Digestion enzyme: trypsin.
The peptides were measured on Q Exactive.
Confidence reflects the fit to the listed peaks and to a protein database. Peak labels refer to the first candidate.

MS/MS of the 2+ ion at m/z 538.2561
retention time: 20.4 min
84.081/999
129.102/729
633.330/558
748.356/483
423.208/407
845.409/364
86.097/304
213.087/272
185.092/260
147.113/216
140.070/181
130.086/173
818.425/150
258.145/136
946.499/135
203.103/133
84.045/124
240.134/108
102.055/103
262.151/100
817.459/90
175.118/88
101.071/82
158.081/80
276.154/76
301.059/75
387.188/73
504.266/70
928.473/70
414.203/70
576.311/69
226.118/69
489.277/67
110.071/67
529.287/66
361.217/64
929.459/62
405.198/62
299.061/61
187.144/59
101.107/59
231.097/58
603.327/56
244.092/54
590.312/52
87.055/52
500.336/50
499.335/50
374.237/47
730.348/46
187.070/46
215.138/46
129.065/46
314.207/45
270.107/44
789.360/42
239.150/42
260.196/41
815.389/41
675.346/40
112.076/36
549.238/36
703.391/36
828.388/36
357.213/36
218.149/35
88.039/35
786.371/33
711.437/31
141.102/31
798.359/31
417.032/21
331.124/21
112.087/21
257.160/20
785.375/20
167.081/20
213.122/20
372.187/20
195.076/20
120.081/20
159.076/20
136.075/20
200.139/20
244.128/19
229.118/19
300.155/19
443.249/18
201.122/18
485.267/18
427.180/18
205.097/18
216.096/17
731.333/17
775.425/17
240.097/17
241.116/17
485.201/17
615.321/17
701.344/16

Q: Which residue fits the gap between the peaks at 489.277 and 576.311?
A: The two peaks differ by 87.034; this matches serine (S), residue mass 87.032.

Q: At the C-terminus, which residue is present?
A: Residue: arginine (R).

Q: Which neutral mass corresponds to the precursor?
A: It is 1074.498 Da, since (m/z − 1.00728) × 2 gives that value.

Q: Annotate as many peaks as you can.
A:
- immonium E-18, 84.045
- immonium D, 88.039
- immonium Q, 101.071
- a1, 102.055
- immonium R-17, 112.087
- y1, 175.118
- a2, 203.103
- b2-18, 213.087
- b2, 231.097
- y2, 262.151
- int(PDG), 270.107
- a3, 300.155
- y3, 361.217
- int(GSQV), 372.187
- y8-18^2, 414.203
- y8^2, 423.208
- int(PDGSQ), 485.201
- y4, 489.277
- y5, 576.311
- y6-18, 615.321
- y6, 633.330
- y7-18, 730.348
- y7-17, 731.333
- y7, 748.356
- y8-17, 828.388
- y8, 845.409

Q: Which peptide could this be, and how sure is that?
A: ETPDGSQVSR
Confidence in the match: 0.99
Competing matches: none

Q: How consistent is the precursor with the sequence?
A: Against the calculated m/z of 538.2544, the error is +3.2 ppm.

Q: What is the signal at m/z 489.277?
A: The ion y4 accounts for m/z 489.277: the last 4 residues (QVSR), charge 1+.

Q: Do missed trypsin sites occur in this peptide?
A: No missed sites.

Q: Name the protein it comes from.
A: MRPS27 (MEDL_52576, A0A8S3UC83), residues 101 to 110; the same sequence is also encoded elsewhere (other genes: 1).